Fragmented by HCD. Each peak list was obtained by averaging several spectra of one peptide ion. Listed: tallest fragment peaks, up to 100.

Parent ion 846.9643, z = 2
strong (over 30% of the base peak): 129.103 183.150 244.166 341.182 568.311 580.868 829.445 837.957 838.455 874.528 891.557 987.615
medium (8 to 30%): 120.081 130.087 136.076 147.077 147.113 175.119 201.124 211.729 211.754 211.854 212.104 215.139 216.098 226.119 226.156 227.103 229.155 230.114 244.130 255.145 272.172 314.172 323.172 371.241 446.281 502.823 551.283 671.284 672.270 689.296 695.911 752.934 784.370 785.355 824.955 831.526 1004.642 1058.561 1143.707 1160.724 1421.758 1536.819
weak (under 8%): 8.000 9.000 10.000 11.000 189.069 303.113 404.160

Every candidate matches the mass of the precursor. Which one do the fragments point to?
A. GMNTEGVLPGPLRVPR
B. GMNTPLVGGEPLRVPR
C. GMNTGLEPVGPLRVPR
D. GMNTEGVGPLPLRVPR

(A)
Counting the matched b and y ions gives 16 for A, 9 for B, 9 for C and 14 for D.

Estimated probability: 99%
Assigned peaks: y1+ = 175.119; b2+ = 189.069; internal NT = 216.098; y2-NH3+ = 255.145; y2+ = 272.172; b3+ = 303.113; y3+ = 371.241; b4+ = 404.160; y8++ = 446.281; y9++ = 502.823; y11++ = 580.868; b7-H2O+ = 671.284; b7-NH3+ = 672.270; b7+ = 689.296; y13++ = 695.911; y14++ = 752.934; b8-H2O+ = 784.370; b8-NH3+ = 785.355; p-H2O++ = 837.957; p-NH3++ = 838.455; y8-NH3+ = 874.528; y8+ = 891.557; y9-NH3+ = 987.615; y9+ = 1004.642; y11-NH3+ = 1143.707; y11+ = 1160.724; b14+ = 1421.758